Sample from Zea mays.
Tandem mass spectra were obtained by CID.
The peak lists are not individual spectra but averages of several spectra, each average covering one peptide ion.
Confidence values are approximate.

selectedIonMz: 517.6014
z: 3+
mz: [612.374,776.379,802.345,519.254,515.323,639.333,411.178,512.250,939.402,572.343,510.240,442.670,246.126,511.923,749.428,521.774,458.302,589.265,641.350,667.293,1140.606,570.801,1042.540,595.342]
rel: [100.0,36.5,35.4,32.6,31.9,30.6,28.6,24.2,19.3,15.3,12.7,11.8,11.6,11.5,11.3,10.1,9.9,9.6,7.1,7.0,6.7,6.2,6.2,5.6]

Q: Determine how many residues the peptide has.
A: 13 residues long.

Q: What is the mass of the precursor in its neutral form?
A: From (m/z − 1.00728) × 3 we get 1549.782 Da.

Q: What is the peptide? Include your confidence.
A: {"C[+57.0215]LHVYEHPGIGLR": 0.99}

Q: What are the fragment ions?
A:
246.126: a(2)
411.178: b(3)
458.302: y(4)
510.240: b(4)
511.923: p-NH3^3
515.323: y(5)
570.801: y(10)^2
595.342: y(6)-NH3
612.374: y(6)
639.333: y(11)^2
749.428: y(7)
802.345: b(6)
939.402: b(7)
1140.606: y(10)

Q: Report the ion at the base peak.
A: m/z 612.374 is due to y(6), that is, the last 6 residues (PGIGLR), charge 1+.